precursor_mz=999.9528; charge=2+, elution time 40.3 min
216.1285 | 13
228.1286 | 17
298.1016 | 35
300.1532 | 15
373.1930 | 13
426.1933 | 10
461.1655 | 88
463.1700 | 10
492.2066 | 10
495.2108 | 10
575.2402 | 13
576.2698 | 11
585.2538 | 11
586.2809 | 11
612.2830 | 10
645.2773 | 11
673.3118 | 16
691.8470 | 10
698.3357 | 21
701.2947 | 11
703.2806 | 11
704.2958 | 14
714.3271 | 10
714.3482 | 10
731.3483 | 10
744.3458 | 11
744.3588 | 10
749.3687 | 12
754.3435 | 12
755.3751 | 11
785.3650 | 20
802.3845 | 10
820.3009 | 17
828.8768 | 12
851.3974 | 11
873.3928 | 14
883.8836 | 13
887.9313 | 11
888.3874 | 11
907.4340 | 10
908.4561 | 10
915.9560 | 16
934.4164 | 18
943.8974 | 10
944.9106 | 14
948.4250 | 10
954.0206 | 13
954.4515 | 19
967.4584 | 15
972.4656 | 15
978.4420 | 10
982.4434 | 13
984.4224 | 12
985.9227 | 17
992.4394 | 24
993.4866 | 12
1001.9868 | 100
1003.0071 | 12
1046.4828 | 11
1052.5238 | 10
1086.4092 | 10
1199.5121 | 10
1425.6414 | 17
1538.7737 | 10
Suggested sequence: NLDSTTVAIHDEEIYC[Trioxidation]K (confidence 75%)
What each peak is:
216.1285 | 13 none
228.1286 | 17 b2
298.1016 | 35 y2
300.1532 | 15 none
373.1930 | 13 none
426.1933 | 10 none
461.1655 | 88 y3
463.1700 | 10 none
492.2066 | 10 none
495.2108 | 10 none
575.2402 | 13 none
576.2698 | 11 none
585.2538 | 11 none
586.2809 | 11 none
612.2830 | 10 none
645.2773 | 11 none
673.3118 | 16 none
691.8470 | 10 none
698.3357 | 21 none
701.2947 | 11 none
703.2806 | 11 y5
704.2958 | 14 none
714.3271 | 10 b7-NH3
714.3482 | 10 none
731.3483 | 10 b7
744.3458 | 11 none
744.3588 | 10 none
749.3687 | 12 none
754.3435 | 12 none
755.3751 | 11 none
785.3650 | 20 y13²⁺
802.3845 | 10 b8
820.3009 | 17 none
828.8768 | 12 y14²⁺
851.3974 | 11 b15²⁺
873.3928 | 14 none
883.8836 | 13 none
887.9313 | 11 none
888.3874 | 11 none
907.4340 | 10 none
908.4561 | 10 none
915.9560 | 16 none
934.4164 | 18 y16-NH3²⁺
943.8974 | 10 none
944.9106 | 14 none
948.4250 | 10 none
954.0206 | 13 none
954.4515 | 19 none
967.4584 | 15 none
972.4656 | 15 none
978.4420 | 10 none
982.4434 | 13 none
984.4224 | 12 none
985.9227 | 17 none
992.4394 | 24 none
993.4866 | 12 none
1001.9868 | 100 none
1003.0071 | 12 none
1046.4828 | 11 none
1052.5238 | 10 b10
1086.4092 | 10 none
1199.5121 | 10 none
1425.6414 | 17 b13
1538.7737 | 10 none

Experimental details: Material from Homo sapiens was analysed. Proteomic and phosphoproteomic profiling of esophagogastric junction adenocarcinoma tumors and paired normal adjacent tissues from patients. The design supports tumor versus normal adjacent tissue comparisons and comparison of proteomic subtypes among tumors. Sample details: material: esophagogastric junction tissue. Enzyme used for proteolysis: trypsin. Instrument = autoflex.